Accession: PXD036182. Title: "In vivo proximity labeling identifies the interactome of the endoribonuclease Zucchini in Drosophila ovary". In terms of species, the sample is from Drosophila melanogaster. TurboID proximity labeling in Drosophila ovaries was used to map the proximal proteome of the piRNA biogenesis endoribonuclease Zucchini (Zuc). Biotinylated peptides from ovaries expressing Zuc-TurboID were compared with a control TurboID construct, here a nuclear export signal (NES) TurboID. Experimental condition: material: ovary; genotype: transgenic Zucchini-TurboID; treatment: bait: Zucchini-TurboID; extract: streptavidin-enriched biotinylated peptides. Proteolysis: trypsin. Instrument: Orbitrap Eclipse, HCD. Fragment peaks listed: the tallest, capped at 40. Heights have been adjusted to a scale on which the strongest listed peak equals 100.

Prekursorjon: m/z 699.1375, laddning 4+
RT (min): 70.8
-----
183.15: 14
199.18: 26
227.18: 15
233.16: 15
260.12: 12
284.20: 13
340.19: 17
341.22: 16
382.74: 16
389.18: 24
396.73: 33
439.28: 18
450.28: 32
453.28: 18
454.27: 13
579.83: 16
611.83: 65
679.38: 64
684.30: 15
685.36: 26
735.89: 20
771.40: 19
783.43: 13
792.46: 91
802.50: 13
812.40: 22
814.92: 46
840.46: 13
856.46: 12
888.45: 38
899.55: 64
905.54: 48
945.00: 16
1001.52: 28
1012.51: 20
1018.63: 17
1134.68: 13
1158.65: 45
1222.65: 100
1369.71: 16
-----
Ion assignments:
- a2, 183.15
- int IL-CO, 199.18
- int IL, 227.18
- int SAT, 260.12
- b6^2, 340.19
- b7^2, 396.73
- b8^2, 453.28
- b4, 454.27
- y10-CH4SO^2, 579.83
- y10^2, 611.83
- b6, 679.38
- y5, 684.30
- y11^2, 685.36
- y12^2, 735.89
- y13^2, 771.40
- b7, 792.46
- y6, 812.40
- y14^2, 814.92
- y15^2, 888.45
- b8, 905.54
- y16^2, 945.00
- y8, 1012.51
- b9, 1018.63
- y10-CH4SO, 1158.65
- y10, 1222.65
- y11, 1369.71
Potential peptides:
1) LPKDPQILLFSATFPLTVKNFM[Oxidation]EK, very high, 99%
Modified residues: oxidation on M22
Chemical formula: C132H209N29O35S
Mass error: +0.8 ppm
Matched intensity: 74%
Backbone bonds with an ion: 13 of 23
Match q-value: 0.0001
Neutral mass: 2792.521 Da
Stretches of unproven order: L1-D4, P5-Q6, P15-L16, T17-V18, N20-K24